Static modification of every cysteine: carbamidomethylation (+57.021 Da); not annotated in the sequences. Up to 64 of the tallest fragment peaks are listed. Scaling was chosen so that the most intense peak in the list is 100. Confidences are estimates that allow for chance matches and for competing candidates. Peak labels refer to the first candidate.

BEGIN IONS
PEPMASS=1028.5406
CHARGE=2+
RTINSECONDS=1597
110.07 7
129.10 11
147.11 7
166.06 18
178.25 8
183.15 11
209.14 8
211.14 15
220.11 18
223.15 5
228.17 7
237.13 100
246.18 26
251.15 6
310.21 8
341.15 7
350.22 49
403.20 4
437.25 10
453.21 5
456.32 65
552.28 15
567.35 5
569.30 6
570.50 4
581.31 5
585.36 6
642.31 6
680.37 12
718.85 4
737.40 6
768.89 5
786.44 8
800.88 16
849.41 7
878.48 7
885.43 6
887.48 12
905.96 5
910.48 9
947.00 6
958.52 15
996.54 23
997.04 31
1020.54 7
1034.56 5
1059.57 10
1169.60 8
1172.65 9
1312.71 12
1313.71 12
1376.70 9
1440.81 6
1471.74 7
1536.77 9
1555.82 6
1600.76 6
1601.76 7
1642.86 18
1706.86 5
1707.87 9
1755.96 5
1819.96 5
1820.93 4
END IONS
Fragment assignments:
- immonium H, 110.07
- y1-H2O, 129.10
- y1, 147.11
- internal PI-CO, 183.15
- a2, 209.14
- internal PI, 211.14
- internal HI-CO, 223.15
- y2-H2O, 228.17
- b2, 237.13
- y2, 246.18
- internal HI, 251.15
- internal PIV, 310.21
- internal NEP, 341.15
- b3, 350.22
- b4, 437.25
- internal HISD, 453.21
- y4, 456.32
- b5, 552.28
- y5-H2O, 567.35
- y5, 585.36
- b6, 680.37
- b7, 737.40
- y7, 786.44
- b15++, 800.88
- b16++, 849.41
- y17-CH4SO++, 878.48
- y8, 887.48
- b17++, 905.96
- y17++, 910.48
- y9, 958.52
- precursor-CH4SO++, 996.54
- precursor-CH4SO++ isotope, 997.04
- b10-CH4SO, 1034.56
- y10, 1059.57
- b11, 1169.60
- y11, 1172.65
- y13-CH4SO, 1312.71
- y13-CH4SO isotope, 1313.71
- y13, 1376.70
- y14-CH4SO, 1440.81
- b14, 1471.74
- b15-CH4SO, 1536.77
- b15, 1600.76
- b15 isotope, 1601.76
- y16-CH4SO, 1642.86
- y16, 1706.86
- y16 isotope, 1707.87
- y17-CH4SO, 1755.96
- y17, 1819.96
ID: VHISDKGM(ox)LTATSNEPIVK (99%)
Error: -0.2 ppm
Backbone bonds with an ion: 16 of 18
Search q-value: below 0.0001

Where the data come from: Sampled organism(s): Prevotella intermedia ATCC 25611 = DSM 20706. Recorded for this sample: strain: ATCC 25611. Digestion enzyme: trypsin. For these measurements the instrument was Orbitrap Fusion Lumos.